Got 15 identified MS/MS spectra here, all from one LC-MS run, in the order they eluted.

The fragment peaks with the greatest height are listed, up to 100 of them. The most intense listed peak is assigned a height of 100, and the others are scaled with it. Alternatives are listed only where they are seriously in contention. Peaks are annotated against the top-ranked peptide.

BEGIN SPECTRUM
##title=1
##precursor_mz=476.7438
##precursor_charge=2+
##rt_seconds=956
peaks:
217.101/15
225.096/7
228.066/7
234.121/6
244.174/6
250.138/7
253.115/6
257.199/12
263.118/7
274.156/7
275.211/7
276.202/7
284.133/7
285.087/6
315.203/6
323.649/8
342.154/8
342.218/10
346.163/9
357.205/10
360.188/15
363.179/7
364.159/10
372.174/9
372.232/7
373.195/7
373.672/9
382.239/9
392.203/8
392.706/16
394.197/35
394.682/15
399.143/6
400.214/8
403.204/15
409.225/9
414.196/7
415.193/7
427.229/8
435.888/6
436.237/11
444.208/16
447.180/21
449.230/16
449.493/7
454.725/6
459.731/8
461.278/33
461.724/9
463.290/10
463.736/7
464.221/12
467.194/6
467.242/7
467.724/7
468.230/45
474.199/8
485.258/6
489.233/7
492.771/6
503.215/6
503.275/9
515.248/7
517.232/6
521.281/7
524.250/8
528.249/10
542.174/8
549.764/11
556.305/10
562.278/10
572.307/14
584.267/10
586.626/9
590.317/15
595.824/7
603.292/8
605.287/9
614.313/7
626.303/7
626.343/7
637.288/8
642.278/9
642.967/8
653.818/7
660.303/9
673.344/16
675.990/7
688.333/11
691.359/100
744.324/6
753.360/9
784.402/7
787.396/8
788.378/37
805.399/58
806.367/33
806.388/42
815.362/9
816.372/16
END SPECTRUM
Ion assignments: y2 +KK (275.21), y4 +AD (461.28), y5 +E (590.32), y6 +T (691.36), y7 +N (805.40), y7(2+) (403.20), b7 (806.37), y2-H2O (257.20), y5-H2O (572.31), y6-H2O (673.34), y7-H2O (787.40), y7-NH3 (788.38), y7-H2O(2+) (394.20), b4-H2O (474.20), b7-H2O(2+) (394.68), a2 (234.12), precursor-NH3(2+) (468.23), int(EADK) (444.21)
Likeliest peptide: FNTEADKK, probability 0.99
Bonds covered: 6 of 7; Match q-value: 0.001

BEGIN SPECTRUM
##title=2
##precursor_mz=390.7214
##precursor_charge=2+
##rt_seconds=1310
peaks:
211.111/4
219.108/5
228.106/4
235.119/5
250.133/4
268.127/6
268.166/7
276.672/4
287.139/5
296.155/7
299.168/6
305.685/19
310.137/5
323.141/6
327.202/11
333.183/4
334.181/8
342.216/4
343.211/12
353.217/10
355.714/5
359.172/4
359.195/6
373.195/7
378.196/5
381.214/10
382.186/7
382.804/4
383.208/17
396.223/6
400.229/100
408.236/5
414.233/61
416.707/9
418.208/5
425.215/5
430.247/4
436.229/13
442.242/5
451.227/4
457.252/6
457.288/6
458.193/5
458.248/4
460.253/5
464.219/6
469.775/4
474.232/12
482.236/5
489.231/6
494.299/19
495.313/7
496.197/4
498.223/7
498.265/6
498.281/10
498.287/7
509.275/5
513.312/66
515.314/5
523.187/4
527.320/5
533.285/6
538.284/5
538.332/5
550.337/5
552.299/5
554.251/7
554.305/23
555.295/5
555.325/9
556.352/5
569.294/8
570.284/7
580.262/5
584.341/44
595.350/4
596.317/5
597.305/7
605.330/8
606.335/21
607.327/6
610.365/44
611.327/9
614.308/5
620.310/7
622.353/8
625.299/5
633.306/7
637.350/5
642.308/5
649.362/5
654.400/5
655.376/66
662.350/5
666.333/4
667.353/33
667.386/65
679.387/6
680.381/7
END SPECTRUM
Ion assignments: y3 +AYK (381.21), y4 +L (494.30), y5 +Q (622.35), y6 +G (679.39), b3 +TGQ (287.14), y5-NH3 (605.33), y6-NH3 (662.35)
Likeliest peptide: TGQLAYK, probability 0.90
Bonds covered: 4 of 6; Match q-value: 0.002

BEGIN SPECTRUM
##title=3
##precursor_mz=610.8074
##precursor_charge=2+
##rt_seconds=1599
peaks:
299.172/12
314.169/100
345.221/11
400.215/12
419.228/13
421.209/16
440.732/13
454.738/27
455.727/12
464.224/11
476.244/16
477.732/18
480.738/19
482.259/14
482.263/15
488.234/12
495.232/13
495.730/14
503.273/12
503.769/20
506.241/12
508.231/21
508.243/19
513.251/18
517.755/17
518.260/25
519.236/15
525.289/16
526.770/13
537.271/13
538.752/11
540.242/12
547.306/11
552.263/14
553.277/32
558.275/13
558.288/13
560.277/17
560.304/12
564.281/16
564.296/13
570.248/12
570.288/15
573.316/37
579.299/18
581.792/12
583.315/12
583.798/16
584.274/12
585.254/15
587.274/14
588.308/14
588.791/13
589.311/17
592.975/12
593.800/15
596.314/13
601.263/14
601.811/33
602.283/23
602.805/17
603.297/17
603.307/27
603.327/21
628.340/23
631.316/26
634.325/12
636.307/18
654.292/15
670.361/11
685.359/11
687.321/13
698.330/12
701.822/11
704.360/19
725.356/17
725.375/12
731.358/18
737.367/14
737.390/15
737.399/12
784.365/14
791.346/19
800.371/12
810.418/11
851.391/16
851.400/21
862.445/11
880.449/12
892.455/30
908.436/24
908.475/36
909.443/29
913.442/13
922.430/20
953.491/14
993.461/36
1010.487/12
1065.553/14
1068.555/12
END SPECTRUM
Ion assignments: y4 (579.30), y5 +G (636.31), y6 +T (737.37), y7 +N (851.40), y8 +A (922.43), y9 +A (993.46), b3 +INA (299.17), y9-H2O(2+) (488.23), precursor-H2O(2+) (601.81), precursor-NH3(2+) (602.28)
Likeliest peptide: INAANTGQFER, probability 0.90
Bonds covered: 6 of 10; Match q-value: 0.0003; Organism: Phocaeicola dorei

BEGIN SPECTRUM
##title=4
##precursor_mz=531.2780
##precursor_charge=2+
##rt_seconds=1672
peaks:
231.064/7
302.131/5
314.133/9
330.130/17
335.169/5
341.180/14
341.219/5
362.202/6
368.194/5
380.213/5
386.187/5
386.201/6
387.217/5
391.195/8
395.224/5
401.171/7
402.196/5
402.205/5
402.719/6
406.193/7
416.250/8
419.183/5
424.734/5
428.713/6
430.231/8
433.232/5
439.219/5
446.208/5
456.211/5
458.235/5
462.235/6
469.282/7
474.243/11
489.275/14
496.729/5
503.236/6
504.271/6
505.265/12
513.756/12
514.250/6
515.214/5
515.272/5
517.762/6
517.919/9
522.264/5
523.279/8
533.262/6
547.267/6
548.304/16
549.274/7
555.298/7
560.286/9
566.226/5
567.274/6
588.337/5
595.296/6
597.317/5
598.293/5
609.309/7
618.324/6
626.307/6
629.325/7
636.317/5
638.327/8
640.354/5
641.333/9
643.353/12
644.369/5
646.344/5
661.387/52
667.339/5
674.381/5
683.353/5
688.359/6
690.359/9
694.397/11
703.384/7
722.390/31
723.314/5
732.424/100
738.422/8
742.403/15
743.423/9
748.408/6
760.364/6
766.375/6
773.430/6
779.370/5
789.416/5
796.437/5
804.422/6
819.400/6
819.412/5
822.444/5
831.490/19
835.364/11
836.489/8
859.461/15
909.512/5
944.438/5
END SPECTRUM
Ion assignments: y5 (548.30), y6 +I (661.39), y7 +A (732.42), y8 +V (831.49), y8(2+) (416.25), b2 +DD (231.06), b3 +V (330.13), b4 +A (401.17), b5 +I (514.25), y6-NH3 (644.37), a3 (302.13), int(AINS) (386.20), int(NSVT) (402.20)
Likeliest peptide: DDVAINSVTK, probability 0.90
Bonds covered: 4 of 9; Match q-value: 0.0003

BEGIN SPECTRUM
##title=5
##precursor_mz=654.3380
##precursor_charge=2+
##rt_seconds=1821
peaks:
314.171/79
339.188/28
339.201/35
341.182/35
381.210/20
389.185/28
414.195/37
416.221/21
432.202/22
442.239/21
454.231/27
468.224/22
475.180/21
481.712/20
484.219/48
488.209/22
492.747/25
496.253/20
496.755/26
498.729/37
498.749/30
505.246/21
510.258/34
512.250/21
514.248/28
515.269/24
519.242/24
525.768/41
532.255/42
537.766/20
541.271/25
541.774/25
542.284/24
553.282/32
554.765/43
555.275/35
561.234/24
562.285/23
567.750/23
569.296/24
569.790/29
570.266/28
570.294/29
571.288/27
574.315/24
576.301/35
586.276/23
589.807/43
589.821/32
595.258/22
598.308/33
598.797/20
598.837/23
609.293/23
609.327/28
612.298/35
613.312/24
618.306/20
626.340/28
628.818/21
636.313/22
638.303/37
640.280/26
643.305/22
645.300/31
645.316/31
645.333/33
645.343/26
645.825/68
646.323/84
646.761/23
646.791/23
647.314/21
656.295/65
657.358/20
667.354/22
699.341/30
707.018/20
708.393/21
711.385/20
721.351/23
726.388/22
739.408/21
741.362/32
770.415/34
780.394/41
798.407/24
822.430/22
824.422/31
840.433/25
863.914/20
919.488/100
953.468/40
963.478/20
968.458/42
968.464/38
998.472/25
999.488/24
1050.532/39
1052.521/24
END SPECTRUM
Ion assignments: y3 +AYK (381.21), y4 +E (510.26), y5 +V (609.33), y6 +V (708.39), y7 +N (822.43), y8 +P (919.49), y9 +M (1050.53), y9(2+) (525.77), b3 +KEM (389.19), b6 +PNV (699.34), b7 +V (798.41), b4-H2O (468.22), b7-H2O (780.39), precursor-H2O(2+) (645.33), precursor-NH3(2+) (645.83), precursor-NH3(2+) iso1 (646.32)
Likeliest peptide: KEMPNVVEAYK, probability 0.98
Bonds covered: 7 of 10; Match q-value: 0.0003

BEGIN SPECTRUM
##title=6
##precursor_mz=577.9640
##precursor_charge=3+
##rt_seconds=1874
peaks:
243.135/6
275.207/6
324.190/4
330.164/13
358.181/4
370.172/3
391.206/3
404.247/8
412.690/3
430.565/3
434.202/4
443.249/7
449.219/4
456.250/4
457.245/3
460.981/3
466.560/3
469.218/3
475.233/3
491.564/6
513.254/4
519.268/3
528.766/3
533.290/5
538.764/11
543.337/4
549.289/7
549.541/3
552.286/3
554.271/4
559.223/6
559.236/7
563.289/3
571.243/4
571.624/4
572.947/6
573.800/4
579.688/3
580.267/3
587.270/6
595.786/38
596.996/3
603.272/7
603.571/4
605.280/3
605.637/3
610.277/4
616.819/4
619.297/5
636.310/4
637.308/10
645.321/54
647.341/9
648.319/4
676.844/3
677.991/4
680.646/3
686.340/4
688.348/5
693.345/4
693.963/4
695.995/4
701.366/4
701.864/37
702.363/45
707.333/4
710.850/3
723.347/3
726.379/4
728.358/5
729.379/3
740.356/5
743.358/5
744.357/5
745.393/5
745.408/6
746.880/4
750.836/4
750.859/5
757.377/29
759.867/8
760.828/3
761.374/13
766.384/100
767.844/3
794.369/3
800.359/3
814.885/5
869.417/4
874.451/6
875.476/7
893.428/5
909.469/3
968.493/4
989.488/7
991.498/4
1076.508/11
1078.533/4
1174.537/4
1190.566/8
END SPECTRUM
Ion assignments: y2 +KK (275.21), y3 +E (404.25), y4 +E (533.29), y5 +N (647.34), y6 +N (761.37), y7 +I (874.45), y8 +D (989.49), y9 +S (1076.51), y9(2+) (538.76), y10 +N (1190.57), y10(2+) (595.79), y11(2+) +V (645.32), y12(2+) +I (701.86), y13(2+) +E (766.38), b3 +SIE (330.16), b4 +I (443.25), y6-H2O (743.36), y6-NH3 (744.36), y10-NH3(2+) (587.27), y11-H2O(2+) (636.31), y12-NH3(2+) (693.35), y13-H2O(2+) (757.38), b7-NH3 (726.38), int(IE) (243.14), y12(2+) iso1 (702.36)
Likeliest peptide: SIEIVNSDINNEEKK, probability 0.99
Bonds covered: 12 of 14; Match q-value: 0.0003; Organism: Phocaeicola dorei

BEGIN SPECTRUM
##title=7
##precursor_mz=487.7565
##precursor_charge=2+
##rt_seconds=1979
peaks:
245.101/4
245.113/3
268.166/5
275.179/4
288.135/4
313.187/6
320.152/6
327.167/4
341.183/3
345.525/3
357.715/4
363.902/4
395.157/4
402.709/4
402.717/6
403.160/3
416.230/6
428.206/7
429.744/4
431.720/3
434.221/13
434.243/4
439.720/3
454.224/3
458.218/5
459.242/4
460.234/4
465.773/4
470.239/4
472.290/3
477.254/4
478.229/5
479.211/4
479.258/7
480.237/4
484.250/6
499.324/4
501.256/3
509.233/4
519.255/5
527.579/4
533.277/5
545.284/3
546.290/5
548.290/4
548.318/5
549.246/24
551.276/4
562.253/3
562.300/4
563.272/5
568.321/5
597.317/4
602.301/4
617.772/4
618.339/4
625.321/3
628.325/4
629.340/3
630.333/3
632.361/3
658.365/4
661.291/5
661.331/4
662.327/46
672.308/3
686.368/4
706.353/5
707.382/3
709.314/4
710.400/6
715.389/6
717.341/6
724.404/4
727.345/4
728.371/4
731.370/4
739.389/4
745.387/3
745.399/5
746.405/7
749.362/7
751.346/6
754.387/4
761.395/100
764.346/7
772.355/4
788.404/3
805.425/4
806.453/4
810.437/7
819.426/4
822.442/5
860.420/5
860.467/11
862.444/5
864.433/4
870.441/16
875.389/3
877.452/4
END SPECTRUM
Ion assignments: y3 +QMR (434.22), y4 +D (549.25), y5 +L (662.33), y6 +V (761.40), y7 +V (860.47), b3 +NVV (313.19)
Likeliest peptide: NVVLDQMR, probability 0.99
Bonds covered: 5 of 7; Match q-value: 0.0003

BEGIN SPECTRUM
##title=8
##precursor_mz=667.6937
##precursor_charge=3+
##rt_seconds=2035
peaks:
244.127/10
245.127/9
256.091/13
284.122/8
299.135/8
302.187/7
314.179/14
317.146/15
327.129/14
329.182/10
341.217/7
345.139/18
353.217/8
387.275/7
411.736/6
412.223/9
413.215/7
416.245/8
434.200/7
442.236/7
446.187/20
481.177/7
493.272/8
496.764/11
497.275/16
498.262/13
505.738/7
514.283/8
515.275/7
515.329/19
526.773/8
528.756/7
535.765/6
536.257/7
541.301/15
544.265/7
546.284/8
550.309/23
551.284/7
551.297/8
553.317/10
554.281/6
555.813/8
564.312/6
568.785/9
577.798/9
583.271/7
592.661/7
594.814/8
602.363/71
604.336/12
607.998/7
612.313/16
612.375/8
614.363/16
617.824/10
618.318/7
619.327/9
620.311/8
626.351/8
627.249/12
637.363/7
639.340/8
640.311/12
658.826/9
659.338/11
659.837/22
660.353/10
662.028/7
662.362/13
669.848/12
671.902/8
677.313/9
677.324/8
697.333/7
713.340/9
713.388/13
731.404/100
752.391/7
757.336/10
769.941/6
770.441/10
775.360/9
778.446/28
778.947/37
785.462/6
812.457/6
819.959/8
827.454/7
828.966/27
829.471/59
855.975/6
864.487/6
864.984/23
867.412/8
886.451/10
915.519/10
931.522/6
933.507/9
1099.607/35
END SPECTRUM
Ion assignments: y3 +IVR (387.28), y5 +GA (515.33), y6 +S (602.36), y7 +E (731.40), y9 +TV (931.52), y11 +PA (1099.61), y11(2+) (550.31), y12(2+) +K (614.36), y15(2+) +NTL (778.45), y16(2+) +T (828.97), y17(2+) +A (864.49), b4 (345.14), b5 +T (446.19), y7-H2O (713.39), y8-H2O (812.46), y10-NH3(2+) (493.27), y11-H2O(2+) (541.30), y16-H2O(2+) (819.96), y17-NH3(2+) (855.98), b3-H2O (256.09), b4-H2O (327.13), b8-NH3 (757.34), b11-H2O(2+) (526.77), a4 (317.15), int(NTL) (329.18), int(GAIV) (341.22), y15(2+) iso1 (778.95)
Likeliest peptide: GDTATNTLKPATVESGAIVR, probability 0.99
Bonds covered: 10 of 19; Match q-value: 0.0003; Organism: Phocaeicola dorei

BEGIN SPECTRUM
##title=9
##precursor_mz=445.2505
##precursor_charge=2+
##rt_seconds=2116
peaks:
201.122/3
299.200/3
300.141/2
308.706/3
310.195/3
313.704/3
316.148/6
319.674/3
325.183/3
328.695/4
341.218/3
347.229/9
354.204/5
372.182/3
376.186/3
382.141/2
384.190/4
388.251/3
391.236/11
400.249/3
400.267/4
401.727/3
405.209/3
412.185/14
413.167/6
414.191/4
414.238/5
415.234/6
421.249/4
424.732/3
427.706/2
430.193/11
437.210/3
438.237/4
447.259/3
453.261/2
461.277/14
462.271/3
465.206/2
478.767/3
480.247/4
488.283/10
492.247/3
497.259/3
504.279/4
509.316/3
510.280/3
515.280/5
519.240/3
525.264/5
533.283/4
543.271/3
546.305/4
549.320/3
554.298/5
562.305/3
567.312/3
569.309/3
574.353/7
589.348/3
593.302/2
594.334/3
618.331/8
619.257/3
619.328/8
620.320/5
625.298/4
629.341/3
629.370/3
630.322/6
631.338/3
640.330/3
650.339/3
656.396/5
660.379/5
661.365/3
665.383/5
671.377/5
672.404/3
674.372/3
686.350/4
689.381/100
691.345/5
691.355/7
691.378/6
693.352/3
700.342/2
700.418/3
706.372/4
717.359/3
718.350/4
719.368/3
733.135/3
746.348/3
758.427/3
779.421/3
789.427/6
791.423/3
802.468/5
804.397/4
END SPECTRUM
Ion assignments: y3 +SLK (347.23), y4 +N (461.28), y5 +I (574.35), y6 +D (689.38), y7 +I (802.47), b2 +SI (201.12), b3 +D (316.15), b5 +IN (543.27), y6-H2O (671.38), b5-H2O (525.26), a5 (515.28), int(DINS) (430.19)
Likeliest peptide: SIDINSLK, probability 0.95
Bonds covered: 5 of 7; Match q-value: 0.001; Organism: Phocaeicola dorei

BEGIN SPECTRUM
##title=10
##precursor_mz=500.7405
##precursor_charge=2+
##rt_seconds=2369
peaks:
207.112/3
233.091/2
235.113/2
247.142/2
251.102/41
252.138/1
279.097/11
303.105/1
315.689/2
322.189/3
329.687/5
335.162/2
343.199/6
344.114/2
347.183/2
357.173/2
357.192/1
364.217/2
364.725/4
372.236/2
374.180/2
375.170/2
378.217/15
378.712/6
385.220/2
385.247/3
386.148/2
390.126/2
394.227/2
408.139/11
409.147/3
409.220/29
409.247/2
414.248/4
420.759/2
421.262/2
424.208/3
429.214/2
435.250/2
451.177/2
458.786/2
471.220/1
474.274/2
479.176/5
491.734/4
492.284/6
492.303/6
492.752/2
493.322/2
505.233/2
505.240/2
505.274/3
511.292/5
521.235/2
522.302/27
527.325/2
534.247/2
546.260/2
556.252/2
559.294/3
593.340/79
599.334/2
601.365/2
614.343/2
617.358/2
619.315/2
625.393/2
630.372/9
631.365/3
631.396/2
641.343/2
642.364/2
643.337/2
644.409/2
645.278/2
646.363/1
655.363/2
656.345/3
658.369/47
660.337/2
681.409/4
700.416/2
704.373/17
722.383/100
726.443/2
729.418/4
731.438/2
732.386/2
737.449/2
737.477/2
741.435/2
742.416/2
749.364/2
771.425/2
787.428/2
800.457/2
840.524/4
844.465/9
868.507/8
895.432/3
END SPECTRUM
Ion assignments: y2 +FR (322.19), y3 +S (409.22), y4 +L (522.30), y5 +A (593.34), y6 +E (722.38), b2 +DY (279.10), b3 +E (408.14), b4 +A (479.18), y4-NH3 (505.27), y6-H2O (704.37), b3-H2O (390.13), a2 (251.10), precursor-H2O(2+) (491.73)
Likeliest peptide: DYEALSFR, probability 0.99
Bonds covered: 5 of 7; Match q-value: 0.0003; Organism: Phocaeicola dorei

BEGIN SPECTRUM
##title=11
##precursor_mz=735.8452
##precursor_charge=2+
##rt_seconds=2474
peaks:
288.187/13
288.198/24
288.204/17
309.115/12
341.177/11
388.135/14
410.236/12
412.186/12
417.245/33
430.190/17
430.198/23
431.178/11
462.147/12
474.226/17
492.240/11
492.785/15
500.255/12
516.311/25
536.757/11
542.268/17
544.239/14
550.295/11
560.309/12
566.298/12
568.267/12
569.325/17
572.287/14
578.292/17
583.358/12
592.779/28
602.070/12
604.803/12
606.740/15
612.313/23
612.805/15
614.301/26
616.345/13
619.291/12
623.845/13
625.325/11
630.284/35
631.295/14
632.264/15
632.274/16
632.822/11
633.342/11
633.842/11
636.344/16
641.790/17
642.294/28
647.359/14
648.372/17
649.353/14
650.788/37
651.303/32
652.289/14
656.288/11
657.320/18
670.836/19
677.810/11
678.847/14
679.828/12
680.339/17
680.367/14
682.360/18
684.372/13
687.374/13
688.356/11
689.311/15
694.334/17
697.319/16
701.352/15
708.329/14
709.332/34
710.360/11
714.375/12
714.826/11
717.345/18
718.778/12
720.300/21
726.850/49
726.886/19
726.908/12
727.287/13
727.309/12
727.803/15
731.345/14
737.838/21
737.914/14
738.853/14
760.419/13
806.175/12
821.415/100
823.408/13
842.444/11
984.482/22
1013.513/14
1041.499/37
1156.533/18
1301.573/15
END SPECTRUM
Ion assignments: y2 +LR (288.20), y3 +E (417.25), y4 +V (516.31), y5 +M (647.36), y7 +SS (821.42), y8 +Y (984.48), y9 +G (1041.50), y10 +D (1156.53), y12(2+) +GS (650.79), b5 (430.19), y12-H2O(2+) (641.79), y12-NH3(2+) (642.29), b5-H2O (412.19), b7-H2O (632.26), precursor-H2O(2+) (726.85)
Likeliest peptide: GIGSDGYSSMVELR, probability 0.99
Bonds covered: 9 of 13; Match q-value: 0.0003

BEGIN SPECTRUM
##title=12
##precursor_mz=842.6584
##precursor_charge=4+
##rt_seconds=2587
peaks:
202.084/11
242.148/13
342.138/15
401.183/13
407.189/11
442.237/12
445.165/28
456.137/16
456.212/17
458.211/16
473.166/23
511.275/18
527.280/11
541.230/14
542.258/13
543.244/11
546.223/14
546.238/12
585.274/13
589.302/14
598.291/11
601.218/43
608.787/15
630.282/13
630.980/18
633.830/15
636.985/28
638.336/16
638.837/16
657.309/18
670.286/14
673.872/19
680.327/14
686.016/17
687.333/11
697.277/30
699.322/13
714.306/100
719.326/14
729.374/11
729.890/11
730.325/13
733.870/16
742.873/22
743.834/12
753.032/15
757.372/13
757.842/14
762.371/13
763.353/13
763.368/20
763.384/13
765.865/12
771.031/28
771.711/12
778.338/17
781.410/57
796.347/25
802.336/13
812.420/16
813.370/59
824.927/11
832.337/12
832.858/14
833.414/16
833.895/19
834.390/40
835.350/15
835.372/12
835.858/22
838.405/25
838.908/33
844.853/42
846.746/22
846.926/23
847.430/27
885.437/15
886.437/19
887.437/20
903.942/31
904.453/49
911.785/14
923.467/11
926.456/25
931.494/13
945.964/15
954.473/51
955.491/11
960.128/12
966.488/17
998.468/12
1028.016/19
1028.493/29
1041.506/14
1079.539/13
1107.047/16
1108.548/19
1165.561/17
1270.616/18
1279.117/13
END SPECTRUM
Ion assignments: y11(2+) (638.34), y12(2+) +A (673.87), y14(2+) +SQ (781.41), y15(2+) +M (846.93), y16(2+) +N (903.94), y17(2+) +T (954.47), y18(2+) +F (1028.02), y20(2+) +GT (1107.05), y24(3+) (885.44), b5 (473.17), b6 +Q (601.22), b7 +L (714.31), b8 +V (813.37), b9 +I (926.46), y13-NH3(2+) (729.37), y17-NH3(2+) (945.96), b5-NH3 (456.14), b7-NH3 (697.28), b8-NH3 (796.35), a2 (202.08), a5 (445.17), precursor-NH3(4+) (838.41), int(GTFT) (407.19), y11(2+) iso1 (638.84), y15(2+) iso1 (847.43)
Likeliest peptide: NDDGAQLVINDGTFTNMSQATVQNHHVAEIK, probability 0.90
Bonds covered: 13 of 30; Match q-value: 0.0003

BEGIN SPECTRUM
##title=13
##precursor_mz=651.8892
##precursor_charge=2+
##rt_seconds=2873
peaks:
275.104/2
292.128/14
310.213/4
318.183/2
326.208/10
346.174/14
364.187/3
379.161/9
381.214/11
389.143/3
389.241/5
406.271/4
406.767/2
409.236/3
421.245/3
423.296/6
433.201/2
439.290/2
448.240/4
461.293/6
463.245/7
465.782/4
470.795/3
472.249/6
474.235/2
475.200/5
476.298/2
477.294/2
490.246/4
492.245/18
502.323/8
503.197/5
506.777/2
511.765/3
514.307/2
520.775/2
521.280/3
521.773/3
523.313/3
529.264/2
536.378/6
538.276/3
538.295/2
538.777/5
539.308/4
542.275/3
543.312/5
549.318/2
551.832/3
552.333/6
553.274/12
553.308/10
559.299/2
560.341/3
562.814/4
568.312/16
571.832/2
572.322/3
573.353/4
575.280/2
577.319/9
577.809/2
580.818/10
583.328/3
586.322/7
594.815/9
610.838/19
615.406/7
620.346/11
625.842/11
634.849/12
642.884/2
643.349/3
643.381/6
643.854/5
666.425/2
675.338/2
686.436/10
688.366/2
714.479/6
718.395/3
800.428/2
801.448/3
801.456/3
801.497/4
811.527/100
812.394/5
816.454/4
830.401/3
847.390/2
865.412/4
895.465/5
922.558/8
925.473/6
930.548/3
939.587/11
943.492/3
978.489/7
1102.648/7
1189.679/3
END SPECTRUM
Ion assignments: y3 +LEK (389.24), y4 +L (502.32), y5 +I (615.41), y6 +V (714.48), y7 +P (811.53), y7(2+) (406.27), y8 +Q (939.59), y9 +Y (1102.65), y9(2+) (551.83), y10 +S (1189.68), b3 +LSY (364.19), b4 +Q (492.25), b6 +PV (688.37), b7 +I (801.45), y8-NH3 (922.56), y8-H2O(2+) (461.29), y9-NH3(2+) (543.31), b3-H2O (346.17), b4-H2O (474.24), precursor-H2O(2+) (642.88), precursor-NH3(2+) (643.38), int(PVI) (310.21), int(SYQ) (379.16), int(PVIL) (423.30), int(PVILL) (536.38)
Likeliest peptide: LSYQPVILLEK, probability 0.99
Bonds covered: 8 of 10; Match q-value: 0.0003

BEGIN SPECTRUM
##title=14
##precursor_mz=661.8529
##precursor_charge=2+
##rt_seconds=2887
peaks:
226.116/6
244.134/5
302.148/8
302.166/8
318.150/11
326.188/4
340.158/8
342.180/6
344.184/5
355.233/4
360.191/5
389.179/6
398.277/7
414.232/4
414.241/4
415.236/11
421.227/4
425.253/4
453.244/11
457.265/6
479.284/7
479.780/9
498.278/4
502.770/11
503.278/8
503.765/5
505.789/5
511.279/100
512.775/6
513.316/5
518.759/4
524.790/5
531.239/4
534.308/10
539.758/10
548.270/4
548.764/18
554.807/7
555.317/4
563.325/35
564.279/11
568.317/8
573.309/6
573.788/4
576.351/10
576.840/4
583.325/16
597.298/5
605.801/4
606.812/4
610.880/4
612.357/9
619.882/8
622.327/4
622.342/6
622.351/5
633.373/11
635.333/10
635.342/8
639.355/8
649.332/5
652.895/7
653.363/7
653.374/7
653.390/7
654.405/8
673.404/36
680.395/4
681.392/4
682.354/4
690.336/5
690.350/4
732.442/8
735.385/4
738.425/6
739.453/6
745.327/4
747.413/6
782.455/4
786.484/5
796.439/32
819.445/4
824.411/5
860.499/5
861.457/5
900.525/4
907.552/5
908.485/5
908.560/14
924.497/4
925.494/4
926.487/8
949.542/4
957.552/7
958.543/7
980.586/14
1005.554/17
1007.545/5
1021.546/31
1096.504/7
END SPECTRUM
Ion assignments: y3 +M[Oxidation]VR (421.23), y4 +L (534.31), y5 +V (633.37), y6 +Y (796.44), y7 +Q (924.50), y8 +P (1021.55), y8(2+) (511.28), b3 +MGI (302.15), b6 +PQY (690.34), y6-CH4SO (732.44), y7-CH4SO (860.50), y8-CH4SO (957.55), y8-NH3(2+) (502.77), int(PQY) (389.18), y7 iso1 (925.49)
Likeliest peptide: MGIPQYVLM[Oxidation]VR, probability 0.99
Bonds covered: 6 of 10; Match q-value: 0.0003

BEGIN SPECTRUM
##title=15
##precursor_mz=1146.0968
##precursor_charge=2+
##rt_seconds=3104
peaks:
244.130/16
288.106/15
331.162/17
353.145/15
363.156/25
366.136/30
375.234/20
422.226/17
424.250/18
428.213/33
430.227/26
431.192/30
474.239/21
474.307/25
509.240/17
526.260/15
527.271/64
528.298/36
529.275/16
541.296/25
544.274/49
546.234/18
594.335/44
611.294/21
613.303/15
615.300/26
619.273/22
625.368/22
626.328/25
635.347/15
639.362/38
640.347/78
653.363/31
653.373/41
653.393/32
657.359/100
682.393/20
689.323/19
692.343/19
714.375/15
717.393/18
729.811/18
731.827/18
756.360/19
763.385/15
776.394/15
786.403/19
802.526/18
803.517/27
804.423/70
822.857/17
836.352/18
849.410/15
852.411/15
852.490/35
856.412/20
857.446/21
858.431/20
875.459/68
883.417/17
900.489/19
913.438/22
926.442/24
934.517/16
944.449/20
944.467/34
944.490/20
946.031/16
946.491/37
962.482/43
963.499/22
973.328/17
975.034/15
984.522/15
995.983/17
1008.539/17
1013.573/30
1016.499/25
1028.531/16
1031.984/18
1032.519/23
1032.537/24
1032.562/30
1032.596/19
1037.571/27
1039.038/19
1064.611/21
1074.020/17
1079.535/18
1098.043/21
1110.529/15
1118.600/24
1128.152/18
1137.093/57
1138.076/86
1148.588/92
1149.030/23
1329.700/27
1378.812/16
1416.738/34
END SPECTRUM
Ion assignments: y3 +LSR (375.23), y4 +V (474.31), y6 +NE (717.39), y9 +DIS (1032.54), y12 +PSI (1329.70), y13 +S (1416.74), b5 (431.19), b6 +I (544.27), b7 +I (657.36), b8 +F (804.42), b9 +A (875.46), b10 +S (962.48), y8-NH3 (900.49), b6-H2O (526.26), b8-H2O (786.40), b9-H2O (857.45), b9-NH3 (858.43), b10-H2O (944.49), precursor-H2O(2+) (1137.09)
Likeliest peptide: GSAQSIIFASPSIDISNEVLSR, probability 0.90
Bonds covered: 10 of 21; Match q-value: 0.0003

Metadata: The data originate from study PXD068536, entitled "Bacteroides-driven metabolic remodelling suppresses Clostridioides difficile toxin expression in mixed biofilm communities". The specimen is from Phocaeicola dorei CL02T00C15. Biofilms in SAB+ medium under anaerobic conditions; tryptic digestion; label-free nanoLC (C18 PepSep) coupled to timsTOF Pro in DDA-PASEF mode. Experimental condition: strain: CL02T00C15; medium: SAB+ broth. Digestion was done with trypsin. The mass spectrometer used for acquisition was timsTOF Pro.